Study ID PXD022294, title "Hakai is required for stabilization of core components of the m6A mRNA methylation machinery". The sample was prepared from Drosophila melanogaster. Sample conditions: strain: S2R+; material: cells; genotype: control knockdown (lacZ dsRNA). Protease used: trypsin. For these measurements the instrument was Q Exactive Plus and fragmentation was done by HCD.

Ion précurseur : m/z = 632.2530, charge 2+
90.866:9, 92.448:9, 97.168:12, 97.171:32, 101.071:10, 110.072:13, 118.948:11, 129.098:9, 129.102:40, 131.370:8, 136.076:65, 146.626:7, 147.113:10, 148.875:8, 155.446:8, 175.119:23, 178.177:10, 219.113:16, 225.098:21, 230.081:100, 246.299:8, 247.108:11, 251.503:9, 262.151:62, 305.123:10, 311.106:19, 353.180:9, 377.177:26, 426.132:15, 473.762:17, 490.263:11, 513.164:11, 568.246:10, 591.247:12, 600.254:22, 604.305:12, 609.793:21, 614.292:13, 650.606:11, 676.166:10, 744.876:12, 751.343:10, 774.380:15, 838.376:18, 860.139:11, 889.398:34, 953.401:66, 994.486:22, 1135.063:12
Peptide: YM[+15.9949]DSM[+15.9949]NLDSR
Posterior probability: 99%
Mods: oxidation on M2 and oxidation on M5; Mass error: +0.6 ppm; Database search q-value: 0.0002
Ion assignments: 136.076 is Y immonium, 175.119 is y1, 247.108 is b2-CH4SO, 262.151 is y2, 311.106 is b2, 377.177 is y3, 426.132 is b3, 490.263 is y4, 513.164 is b4, 600.254 is p-CH4SO(2+), 604.305 is y5, 751.343 is y6, 774.380 is y7-CH4SO, 838.376 is y7, 889.398 is y8-CH4SO, 953.401 is y8